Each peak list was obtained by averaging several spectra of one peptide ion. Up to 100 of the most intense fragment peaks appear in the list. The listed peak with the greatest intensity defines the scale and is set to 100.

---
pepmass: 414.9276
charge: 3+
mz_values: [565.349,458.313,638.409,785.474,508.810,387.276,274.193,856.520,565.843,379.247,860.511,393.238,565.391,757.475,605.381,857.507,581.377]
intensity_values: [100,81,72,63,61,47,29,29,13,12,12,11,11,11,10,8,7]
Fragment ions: 274.193 -> y2 +VR | 387.276 -> y3 +I | 458.313 -> y4 +A | 605.381 -> y5 +F | 860.511 -> y8 +PTG | 508.810 -> y9^2+ +R | 565.349 -> y10^2+ +L | 581.377 -> b5 | 638.409 -> b6 +G | 785.474 -> b7 +F | 393.238 -> b7^2+ | 856.520 -> b8 +A | 757.475 -> a7 | 565.843 -> y10^2+ isotope
Match: ILRPTGFAIVR
Assignment confidence: 99%
PTMs: none; Molecular formula: C58H99N17O13; Share of listed intensity explained: 95%

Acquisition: Taxonomy: Zea mays. Acquired with CID fragmentation.